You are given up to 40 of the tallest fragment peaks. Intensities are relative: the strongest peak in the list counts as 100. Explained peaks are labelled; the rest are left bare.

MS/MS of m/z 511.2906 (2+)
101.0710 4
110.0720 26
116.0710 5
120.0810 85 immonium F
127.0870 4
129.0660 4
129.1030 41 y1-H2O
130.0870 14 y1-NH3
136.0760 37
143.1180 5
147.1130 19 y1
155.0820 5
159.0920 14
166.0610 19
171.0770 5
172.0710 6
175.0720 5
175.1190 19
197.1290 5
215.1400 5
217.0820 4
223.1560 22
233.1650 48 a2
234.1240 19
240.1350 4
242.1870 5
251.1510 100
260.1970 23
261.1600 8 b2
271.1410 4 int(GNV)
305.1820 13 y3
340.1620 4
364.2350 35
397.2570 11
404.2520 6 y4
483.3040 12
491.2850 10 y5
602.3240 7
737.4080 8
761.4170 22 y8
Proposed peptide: FIGNVSVGTK [90%]
PTMs: none; Theoretical neutral mass: 1020.5604 Da; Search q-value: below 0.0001; Taxon: Neurospora crassa; Observed mass: 1020.567 Da

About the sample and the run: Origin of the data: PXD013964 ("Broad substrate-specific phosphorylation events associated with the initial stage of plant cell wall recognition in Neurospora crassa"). Species: Neurospora crassa. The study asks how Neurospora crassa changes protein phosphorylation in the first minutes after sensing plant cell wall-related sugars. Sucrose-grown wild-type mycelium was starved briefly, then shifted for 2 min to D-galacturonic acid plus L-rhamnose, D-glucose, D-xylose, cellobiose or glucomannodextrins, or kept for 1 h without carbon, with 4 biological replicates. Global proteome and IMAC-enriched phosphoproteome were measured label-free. Experimental condition: strain: FGSC 2489; genotype: wild type; medium: Vogel's salts, pre-grown on 2% sucrose; treatment: D-galacturonic acid + L-rhamnose; dose: 1 mM each; time: 2 minute. Digested with trypsin. These spectra were measured on Q Exactive.